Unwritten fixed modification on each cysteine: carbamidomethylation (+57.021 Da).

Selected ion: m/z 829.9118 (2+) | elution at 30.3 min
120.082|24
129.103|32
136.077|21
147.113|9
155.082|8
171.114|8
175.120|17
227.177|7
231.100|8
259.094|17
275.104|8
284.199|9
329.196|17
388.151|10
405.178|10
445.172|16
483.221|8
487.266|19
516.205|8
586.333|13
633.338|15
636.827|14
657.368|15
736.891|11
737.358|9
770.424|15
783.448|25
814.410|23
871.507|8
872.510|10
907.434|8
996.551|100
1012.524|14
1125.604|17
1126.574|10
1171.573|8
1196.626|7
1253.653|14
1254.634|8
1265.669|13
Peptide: EEFGAEPELAVSAPGR, probability 99%
Modifications: none
Chemical formula: C72H111N19O26
Error: +8.6 ppm
Bond coverage: 10 of 15
Source protein: Galactokinase (GALK1, P51570)
Position in protein: 22-37
Protein's organism: Homo sapiens
Order not shown by the fragments: P7-L9, S12-A13, P14-G15
What each peak is:
175.120: y1 +R
329.196: y3 +PG
487.266: y5 +SA
586.333: y6 +V
657.368: y7 +A
996.551: y10 +PEL
1125.604: y11 +E
1196.626: y12 +A
1253.653: y13 +G
259.094: b2 +EE
388.151: b3-H2O
445.172: b4-H2O
516.205: b5-H2O
231.100: a2
155.082: internal-PG
171.114: internal-AV
284.199: internal-LAV
405.178: internal-EFGA
120.082: immonium F

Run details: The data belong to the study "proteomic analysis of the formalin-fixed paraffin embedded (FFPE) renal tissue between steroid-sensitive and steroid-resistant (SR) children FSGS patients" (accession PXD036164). Species of origin: Homo sapiens. Enzymatic digestion was performed using trypsin. Run on Q Exactive HF, fragmented with HCD.